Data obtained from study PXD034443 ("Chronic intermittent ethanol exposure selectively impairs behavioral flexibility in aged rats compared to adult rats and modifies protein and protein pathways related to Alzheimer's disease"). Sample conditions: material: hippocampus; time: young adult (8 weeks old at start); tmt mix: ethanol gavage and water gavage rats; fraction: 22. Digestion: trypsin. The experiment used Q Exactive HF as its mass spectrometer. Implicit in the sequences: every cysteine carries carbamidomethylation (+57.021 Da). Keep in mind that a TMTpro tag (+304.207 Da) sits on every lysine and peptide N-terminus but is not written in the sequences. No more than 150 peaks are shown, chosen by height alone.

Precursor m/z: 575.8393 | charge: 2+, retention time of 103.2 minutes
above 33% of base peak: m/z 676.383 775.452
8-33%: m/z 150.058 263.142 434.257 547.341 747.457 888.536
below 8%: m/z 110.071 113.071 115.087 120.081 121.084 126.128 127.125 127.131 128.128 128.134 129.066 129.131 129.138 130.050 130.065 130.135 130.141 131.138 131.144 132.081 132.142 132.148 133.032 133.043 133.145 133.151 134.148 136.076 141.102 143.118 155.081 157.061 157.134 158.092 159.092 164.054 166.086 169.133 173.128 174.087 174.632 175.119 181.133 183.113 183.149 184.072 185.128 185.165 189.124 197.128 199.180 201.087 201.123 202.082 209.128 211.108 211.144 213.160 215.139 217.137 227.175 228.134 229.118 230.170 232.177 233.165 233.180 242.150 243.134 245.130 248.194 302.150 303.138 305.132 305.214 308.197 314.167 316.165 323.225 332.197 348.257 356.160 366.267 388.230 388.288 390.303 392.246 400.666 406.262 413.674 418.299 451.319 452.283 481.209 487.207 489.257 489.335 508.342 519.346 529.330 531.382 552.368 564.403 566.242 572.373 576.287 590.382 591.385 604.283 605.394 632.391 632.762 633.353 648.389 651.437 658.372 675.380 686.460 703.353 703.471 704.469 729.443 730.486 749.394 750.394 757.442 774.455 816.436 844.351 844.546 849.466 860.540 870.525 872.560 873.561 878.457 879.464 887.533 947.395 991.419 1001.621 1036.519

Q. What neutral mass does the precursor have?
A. Evaluating 2 × (m/z − 1.00728) gives 1149.664 Da.

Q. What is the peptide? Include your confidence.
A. ELEVLLM
Probability: 0.99

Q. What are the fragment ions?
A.
150.058 y1+
263.142 y2+
434.257 b1+
547.341 b2+
676.383 b3+
775.452 b4+
888.536 b5+
1001.621 b6+
245.130 y2-H2O+
529.330 b2-H2O+
658.372 b3-H2O+
757.442 b4-H2O+
870.525 b5-H2O+
406.262 a1+
519.346 a2+
648.389 a3+
747.457 a4+
860.540 a5+
185.165 int(VL-CO)
199.180 int(LL-CO)
201.123 int(EV-CO)
211.108 int(EV-H2O)
213.160 int(VL)
215.139 int(LE-CO)
227.175 int(LL)
229.118 int(EV)
243.134 int(LE)
305.214 cleaved tag
126.128 reporter ion
127.125 reporter ion
127.131 reporter ion
128.128 reporter ion
128.134 reporter ion
129.131 reporter ion
129.138 reporter ion
130.135 reporter ion
130.141 reporter ion
131.138 reporter ion
131.144 reporter ion
132.142 reporter ion
132.148 reporter ion
133.145 reporter ion
133.151 reporter ion
134.148 reporter ion